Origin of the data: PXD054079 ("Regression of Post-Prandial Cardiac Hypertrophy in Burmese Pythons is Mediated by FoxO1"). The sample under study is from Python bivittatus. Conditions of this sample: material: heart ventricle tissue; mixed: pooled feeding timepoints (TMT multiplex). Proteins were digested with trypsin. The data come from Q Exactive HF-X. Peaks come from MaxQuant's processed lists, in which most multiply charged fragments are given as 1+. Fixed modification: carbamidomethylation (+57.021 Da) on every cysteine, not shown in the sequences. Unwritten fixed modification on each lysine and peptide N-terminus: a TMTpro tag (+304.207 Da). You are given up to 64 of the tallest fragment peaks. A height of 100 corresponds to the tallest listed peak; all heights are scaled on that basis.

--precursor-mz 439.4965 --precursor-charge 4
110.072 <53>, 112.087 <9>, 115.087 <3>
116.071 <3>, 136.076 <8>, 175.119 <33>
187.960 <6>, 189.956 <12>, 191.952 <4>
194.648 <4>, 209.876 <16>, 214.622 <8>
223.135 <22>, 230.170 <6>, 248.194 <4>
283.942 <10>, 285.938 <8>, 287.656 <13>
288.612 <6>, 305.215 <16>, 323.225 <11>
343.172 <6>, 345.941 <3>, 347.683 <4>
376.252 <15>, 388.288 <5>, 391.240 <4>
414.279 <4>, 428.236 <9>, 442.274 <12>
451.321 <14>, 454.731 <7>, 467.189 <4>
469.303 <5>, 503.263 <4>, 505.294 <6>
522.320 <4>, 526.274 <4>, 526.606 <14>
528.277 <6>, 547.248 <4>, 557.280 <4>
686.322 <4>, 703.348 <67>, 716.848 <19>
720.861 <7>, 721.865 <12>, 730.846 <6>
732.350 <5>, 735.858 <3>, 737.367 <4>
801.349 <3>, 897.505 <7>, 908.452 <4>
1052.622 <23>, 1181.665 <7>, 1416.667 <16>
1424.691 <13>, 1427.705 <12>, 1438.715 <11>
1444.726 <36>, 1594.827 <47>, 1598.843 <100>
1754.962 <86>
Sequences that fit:
1. AEKDEENRR	very strong
Modifications: only the fixed ones | Elemental formula: C60[13C]14H125N19[15N]4O25 | Calculated mass: 1753.9568 Da | Share of listed intensity explained: 38% | Neutral mass: 1753.957 Da
Ion assignments: 175.12 [y1 +R], 223.14 [y3^2 +NR], 287.66 [y4^2 +E], 703.35 [y5 +E], 376.25 [b1 +A], 505.29 [b2 +E], 469.30 [b3^2 +K], 1052.62 [b4 +D], 1181.67 [b5 +E], 428.24 [y3-NH3], 214.62 [y3-NH3^2], 557.28 [y4-NH3], 686.32 [y5-NH3], 343.17 [y5-H2O^2], 801.35 [y6-NH3], 1754.96 [precursor], 112.09 [immonium R-NH3], 305.22 [intact tag]